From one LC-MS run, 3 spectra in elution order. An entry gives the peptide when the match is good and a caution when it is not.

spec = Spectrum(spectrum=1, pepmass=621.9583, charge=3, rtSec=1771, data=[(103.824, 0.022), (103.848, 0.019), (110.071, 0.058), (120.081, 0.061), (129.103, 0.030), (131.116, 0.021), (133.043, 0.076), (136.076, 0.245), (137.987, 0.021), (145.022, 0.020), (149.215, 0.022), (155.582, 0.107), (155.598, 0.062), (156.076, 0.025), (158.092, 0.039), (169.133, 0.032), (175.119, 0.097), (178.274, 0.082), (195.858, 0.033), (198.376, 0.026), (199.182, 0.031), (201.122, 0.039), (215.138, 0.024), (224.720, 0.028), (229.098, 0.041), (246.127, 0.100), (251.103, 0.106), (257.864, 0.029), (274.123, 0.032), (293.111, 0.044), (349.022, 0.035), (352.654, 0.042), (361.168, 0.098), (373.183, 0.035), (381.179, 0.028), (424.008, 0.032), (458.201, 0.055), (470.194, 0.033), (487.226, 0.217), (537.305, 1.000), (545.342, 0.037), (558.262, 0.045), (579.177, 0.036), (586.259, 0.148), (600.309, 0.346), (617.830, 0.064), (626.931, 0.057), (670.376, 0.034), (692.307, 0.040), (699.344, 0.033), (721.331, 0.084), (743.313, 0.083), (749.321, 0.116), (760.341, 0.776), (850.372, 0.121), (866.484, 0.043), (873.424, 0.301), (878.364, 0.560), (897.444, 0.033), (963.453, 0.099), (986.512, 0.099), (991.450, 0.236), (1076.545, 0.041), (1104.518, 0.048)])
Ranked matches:
  ADRDQYELLC(+57.02)LD(-18.01)NTR (prob. 85%)
  none of these (prob. 15%)
Molecular formula: C77H122N24O28S; Monoisotopic mass: 1862.8581 Da; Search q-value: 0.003; Protein's organism: Homo sapiens
Fragment ions: y6 760.341 | b7 878.364 | y5 600.309 | y7 873.424 | imm. Y 136.076 | b8 991.450 | y4 487.226 | b5 586.259 | a7 850.372 | b6 749.321 | internal LC(+57.02)-CO 246.127 | a8 963.453 | y8 986.512 | y1 175.119 | a6 721.331 | y6-NH3 743.313 | imm. C(cam) 133.043 | b4 458.201 | a5 558.262 | internal YE 293.111 | y1-NH3 158.092 | y3-NH3 373.183 | y4-NH3 470.194 | internal LC(+57.02) 274.123

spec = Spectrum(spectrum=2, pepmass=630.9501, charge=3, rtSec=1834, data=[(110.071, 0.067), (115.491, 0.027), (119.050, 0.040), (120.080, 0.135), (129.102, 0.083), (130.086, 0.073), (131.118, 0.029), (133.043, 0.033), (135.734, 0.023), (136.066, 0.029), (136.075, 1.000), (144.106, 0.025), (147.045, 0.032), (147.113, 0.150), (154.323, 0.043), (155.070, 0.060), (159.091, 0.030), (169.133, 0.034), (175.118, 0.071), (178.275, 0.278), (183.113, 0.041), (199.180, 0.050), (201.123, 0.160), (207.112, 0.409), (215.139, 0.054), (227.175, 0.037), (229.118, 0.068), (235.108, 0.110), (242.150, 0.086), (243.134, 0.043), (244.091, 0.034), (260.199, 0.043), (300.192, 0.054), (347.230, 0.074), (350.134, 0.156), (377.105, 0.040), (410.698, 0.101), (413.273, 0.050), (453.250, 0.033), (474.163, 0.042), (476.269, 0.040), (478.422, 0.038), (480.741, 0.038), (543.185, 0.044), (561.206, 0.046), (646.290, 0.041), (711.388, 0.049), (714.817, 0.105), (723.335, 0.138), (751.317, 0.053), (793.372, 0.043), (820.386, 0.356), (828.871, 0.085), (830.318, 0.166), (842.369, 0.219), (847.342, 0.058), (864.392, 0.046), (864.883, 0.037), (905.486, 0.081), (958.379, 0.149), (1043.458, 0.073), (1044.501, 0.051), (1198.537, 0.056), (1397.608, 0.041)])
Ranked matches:
  YADLTEDQLPSC(+57.02)ESLK plus a sodium ion in place of a proton (+21.982 Da), site not determined (prob. 90%)
Protein's organism: Homo sapiens
Fragment ions: imm. Y 136.075 | a2 207.112 | y7 820.386 | b7 830.318 | internal SL 201.123 | b3 350.134 | y1 147.113 | b8 958.379 | y6 723.335 | b2 235.108 | y12++ 714.817 | y7++ 410.698 | internal QL 242.150 | y14++ 828.871 | y1-H2O 129.102 | y3 347.230 | y1-NH3 130.086 | internal DL 229.118 | y10 1198.537 | internal LT 215.139 | y9-NH3 1044.501 | y15++ 864.392 | y2 260.199 | internal PSC(+57.02)E 474.163 | internal SL-H2O 183.113 | y4 476.269 | imm. C(cam) 133.043

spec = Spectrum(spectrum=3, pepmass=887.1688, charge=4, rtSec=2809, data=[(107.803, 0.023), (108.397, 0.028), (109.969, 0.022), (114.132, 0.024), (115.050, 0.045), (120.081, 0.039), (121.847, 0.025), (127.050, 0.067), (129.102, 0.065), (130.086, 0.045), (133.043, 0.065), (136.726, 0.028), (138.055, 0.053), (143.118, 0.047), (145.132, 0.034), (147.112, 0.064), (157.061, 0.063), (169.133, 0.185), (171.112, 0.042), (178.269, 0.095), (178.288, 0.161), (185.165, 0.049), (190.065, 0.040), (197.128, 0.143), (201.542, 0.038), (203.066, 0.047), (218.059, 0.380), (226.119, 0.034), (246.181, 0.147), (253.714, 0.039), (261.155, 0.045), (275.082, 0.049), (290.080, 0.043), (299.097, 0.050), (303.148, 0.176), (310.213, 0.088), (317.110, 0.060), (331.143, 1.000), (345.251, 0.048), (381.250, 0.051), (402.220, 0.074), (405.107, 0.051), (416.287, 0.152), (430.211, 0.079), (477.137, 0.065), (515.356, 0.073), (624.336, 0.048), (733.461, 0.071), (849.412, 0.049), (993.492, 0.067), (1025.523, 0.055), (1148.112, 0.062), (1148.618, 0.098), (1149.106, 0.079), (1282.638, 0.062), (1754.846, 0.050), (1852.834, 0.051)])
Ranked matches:
  C(+57.02)GLVPVLAEN(+0.98)YNKSDNC(+57.02)EDTPEAGYFAIAVVK at M+1 (prob. 20%)
  C(+57.02)GLVPVLAENYNKSDN(+0.98)C(+57.02)EDTPEAGYFAIAVVK at M+1 (prob. 20%)
  C(+57.02)GLVPVLAENYN(+0.98)KSDNC(+57.02)EDTPEAGYFAIAVVK at M+1 (prob. 20%)
  none of these (prob. 40%)
Fragment ions under the best match: b3 331.143 | b2 218.059 | internal VP-CO 169.133 | a3 303.148 | y4 416.287 | y2 246.181 | internal VP 197.128 | internal LVP 310.213 | b4 430.211 | y1-H2O 129.102 | internal SDNC(+57.02) 477.137 | a1 133.043 | y1 147.112 | internal SDN 317.110 | internal PVLA 381.250 | internal C(+57.02)ED 405.107 | internal SDN-H2O 299.097 | internal NC(+57.02) 275.082 | y12-NH3++ 624.336 | y3 345.251 | internal GL-CO 143.118 | internal SD 203.066 | y1-NH3 130.086 | internal C(+57.02)E 290.080 | internal GL 171.112 | a2 190.065 | imm. F 120.081

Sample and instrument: Sample species: Homo sapiens. Sample conditions: material: conditioned medium; strain: leader subpopulation. Cleavage enzyme: trypsin. Instrument: Thermo Orbitrap Fusion Lumos Tribrid (fragmentation by HCD).